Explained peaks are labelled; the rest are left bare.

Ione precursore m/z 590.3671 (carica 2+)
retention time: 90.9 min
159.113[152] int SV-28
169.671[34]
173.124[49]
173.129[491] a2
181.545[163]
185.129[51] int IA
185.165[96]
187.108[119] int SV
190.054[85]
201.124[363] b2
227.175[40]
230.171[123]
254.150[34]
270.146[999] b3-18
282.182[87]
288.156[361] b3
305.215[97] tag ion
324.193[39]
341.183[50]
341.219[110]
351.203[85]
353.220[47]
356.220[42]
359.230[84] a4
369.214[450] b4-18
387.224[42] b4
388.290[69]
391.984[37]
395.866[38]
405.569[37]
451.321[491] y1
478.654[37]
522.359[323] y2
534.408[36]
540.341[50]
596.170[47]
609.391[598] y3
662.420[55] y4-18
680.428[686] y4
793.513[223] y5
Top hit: SLSVIASAK(+304.21)
Est. probability: 99%
Monoisotopic mass: 1178.7195 Da
Mass error: +0.1 ppm
Bond coverage: 7 of 8
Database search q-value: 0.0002
Organism: Mus musculus
Observed mass: 1178.720 Da
Residues whose order the peaks leave open: S1-L2

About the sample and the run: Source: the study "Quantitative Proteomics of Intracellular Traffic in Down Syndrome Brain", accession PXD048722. The sample is from Mus musculus. Experimental condition: strain: Ts65Dn x B6C3F1 offspring; material: cerebral cortex synaptic fraction; extract: Triton-insoluble synaptic fraction. enzyme=trypsin. MS used: Orbitrap Fusion.